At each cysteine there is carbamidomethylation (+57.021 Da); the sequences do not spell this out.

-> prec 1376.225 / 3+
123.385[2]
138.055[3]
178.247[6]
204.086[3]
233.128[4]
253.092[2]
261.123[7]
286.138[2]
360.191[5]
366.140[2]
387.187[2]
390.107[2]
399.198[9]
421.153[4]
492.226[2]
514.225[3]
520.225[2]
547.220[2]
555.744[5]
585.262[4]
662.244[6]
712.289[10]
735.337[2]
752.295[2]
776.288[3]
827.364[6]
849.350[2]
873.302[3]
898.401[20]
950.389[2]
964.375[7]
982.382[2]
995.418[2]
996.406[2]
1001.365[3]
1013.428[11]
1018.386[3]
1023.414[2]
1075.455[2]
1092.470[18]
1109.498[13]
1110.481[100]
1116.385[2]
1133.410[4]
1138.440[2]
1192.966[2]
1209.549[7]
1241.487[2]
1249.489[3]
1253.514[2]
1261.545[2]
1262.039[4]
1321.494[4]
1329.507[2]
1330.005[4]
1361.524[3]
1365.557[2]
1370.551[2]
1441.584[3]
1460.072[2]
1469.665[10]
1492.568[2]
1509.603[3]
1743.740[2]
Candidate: IGDTCDNNQDIDEDGHQNNLDNCPYVPN[Deamidated]ANQADHDK
Match probability: 98%
Modifications: deamidation on N28 | Chemical formula: C164H244N52O70S2 | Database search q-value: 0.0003 | From protein: Thrombospondin-1 (THBS1, P07996) | Location: 852-887
Matched peaks: internal PY-CO at 233.128, internal DH at 253.092, internal PY at 261.123, b3 at 286.138, internal PYV at 360.191, b4 at 387.187, internal CDN at 390.107, y3 at 399.198, internal CPY at 421.153, y4 at 514.225, internal CPYV at 520.225, b5 at 547.220, y10²⁺ at 555.744, y5 at 585.262, b6 at 662.244, y13²⁺ at 735.337, b7 at 776.288, y7 at 827.364, b8-NH3 at 873.302, y8 at 898.401, b17²⁺ at 964.375, y9-H2O at 995.418, y9-NH3 at 996.406, b9-NH3 at 1001.365, y9 at 1013.428, b9 at 1018.386, y10-H2O at 1092.470, y10 at 1110.481, b10-NH3 at 1116.385, b10 at 1133.410, y11 at 1209.549, b22²⁺ at 1249.489, y22²⁺ at 1261.545, y22²⁺ 13C at 1262.039, b23²⁺ at 1329.507, b23²⁺ 13C at 1330.005, b12 at 1361.524, p-NH3³⁺ at 1370.551, y13 at 1469.665, y15 at 1743.740

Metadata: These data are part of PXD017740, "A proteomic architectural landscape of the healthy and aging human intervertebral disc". Species of origin: Homo sapiens. Sample details: material: intervertebral disc; extract: 4M guanidine hydrochloride extract, tryptic peptides; fraction: high pH reversed-phase fraction 2. The sample was digested using trypsin. Spectra from Orbitrap Fusion Lumos, fragmentation method HCD.